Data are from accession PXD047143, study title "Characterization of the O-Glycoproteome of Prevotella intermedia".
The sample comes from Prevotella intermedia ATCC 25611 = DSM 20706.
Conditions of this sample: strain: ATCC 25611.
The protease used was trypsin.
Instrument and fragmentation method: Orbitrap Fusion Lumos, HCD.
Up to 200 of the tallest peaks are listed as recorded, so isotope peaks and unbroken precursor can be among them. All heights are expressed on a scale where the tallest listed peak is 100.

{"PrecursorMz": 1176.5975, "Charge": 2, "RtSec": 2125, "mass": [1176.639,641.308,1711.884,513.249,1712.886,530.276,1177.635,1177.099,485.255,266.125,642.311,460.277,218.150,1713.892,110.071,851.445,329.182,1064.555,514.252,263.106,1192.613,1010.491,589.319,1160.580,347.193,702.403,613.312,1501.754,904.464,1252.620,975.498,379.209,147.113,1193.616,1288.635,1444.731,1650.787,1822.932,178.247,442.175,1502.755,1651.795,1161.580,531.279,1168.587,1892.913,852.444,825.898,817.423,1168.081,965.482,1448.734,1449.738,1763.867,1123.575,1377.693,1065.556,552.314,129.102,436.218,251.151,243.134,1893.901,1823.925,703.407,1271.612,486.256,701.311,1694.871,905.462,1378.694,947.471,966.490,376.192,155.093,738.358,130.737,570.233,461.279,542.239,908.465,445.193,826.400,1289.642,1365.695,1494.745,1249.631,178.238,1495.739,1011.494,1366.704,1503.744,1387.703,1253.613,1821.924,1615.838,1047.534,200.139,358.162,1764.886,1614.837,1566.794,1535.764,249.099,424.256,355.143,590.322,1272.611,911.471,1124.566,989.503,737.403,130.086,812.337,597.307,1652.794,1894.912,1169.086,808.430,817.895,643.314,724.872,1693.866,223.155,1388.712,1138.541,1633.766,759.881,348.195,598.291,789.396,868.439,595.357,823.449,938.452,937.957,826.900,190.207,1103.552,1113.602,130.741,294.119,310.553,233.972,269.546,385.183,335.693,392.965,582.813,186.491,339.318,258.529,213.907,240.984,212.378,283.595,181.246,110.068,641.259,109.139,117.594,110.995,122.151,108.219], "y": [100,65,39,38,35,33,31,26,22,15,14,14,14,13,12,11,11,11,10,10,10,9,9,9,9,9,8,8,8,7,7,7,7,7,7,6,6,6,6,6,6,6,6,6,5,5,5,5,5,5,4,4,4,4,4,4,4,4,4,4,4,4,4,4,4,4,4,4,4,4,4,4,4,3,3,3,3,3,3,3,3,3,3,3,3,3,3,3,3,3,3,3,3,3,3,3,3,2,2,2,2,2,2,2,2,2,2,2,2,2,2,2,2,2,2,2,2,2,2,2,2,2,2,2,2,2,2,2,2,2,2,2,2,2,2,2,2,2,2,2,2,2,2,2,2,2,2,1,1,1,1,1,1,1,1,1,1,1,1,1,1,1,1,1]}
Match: VM(+31.99)IHQPLGGVQGQASDIEIEAK
ID confidence: highly likely
Other candidates: none close
Theoretical neutral mass: 2351.1791 Da | Precursor error: +0.6 ppm | Cleavages seen: 20 of 21 | Protein match: ATP-dependent Clp protease proteolytic subunit (clpP, A0A2M8M9X5) | Location: 147-168 | Species: Prevotella intermedia | Precursor neutral mass: 2351.180 Da
Peak labels: 641.308 b5, 1711.884 y17, 513.249 b4, 1712.886 y17 13C, 485.255 a4, 266.125 int HQ, 642.311 b5 13C, 460.277 y4, 218.150 y2, 1713.892 y17 13C2, 110.071 imm H, 851.445 b7, 329.182 y3-H2O, 1064.555 b10, 514.252 b4 13C, 263.106 b2, 1192.613 b11, 589.319 y5, 1160.580 y11, 347.193 y3, 702.403 y6, 613.312 a5, 1501.754 y15, 904.464 y8, 975.498 y9, 379.209 int IHQ, 147.113 y1, 1193.616 b11 13C, 1288.635 y12, 1444.731 y14, 1650.787 b16, 1822.932 y18-NH3, 1502.755 y15 13C, 1651.795 b16 13C, 1161.580 y11 13C, 1168.587 parent-NH3++ 13C, 1892.913 b18, 852.444 b7 13C, 825.898 b16++, 817.423 y7, 1168.081 parent-NH3++, 965.482 b9, 1448.734 b14, 1449.738 b14 13C, 1763.867 b17, 1377.693 b13, 1065.556 b10 13C, 552.314 int PLGGVQ, 129.102 y1-H2O, 251.151 int IH, 243.134 int IE, 1893.901 b18 13C, 1823.925 y18-NH3 13C, 703.407 y6 13C, 1271.612 y12-NH3, 486.256 a4 13C, 1694.871 y17-NH3, 905.462 y8 13C, 1378.694 b13 13C, 947.471 b9-H2O, 966.490 b9 13C, 376.192 b3, 738.358 b6, 461.279 y4 13C, 542.239 int M(+31.99)IHQ, 908.465 b8, 445.193 int SDIE, 826.400 b16++ 13C, 1289.642 y12 13C, 1249.631 b12, 1387.703 y13, 1821.924 y18-H2O, 1615.838 y16 13C, 1047.534 b10-NH3, 200.139 y2-H2O, 358.162 int DIE, 1614.837 y16, 1535.764 b15, 424.256 int PLGGV, 590.322 y5 13C, 1272.611 y12-NH3 13C, 911.471 y18-H2O++, 130.086 y1-NH3, 1652.794 b16 13C2, 1894.912 b18 13C2, 1169.086 parent-NH3++ 13C2, 643.314 b5 13C2, 724.872 b14++, 1693.866 y17-H2O, 223.155 int IH-CO, 1388.712 y13 13C, 1633.766 b16-NH3, 348.195 y3 13C, 823.449 a7, 938.452 b18-H2O++ 13C, 937.957 b18-H2O++, 826.900 b16++ 13C2, 1103.552 y10, 385.183 int QGQA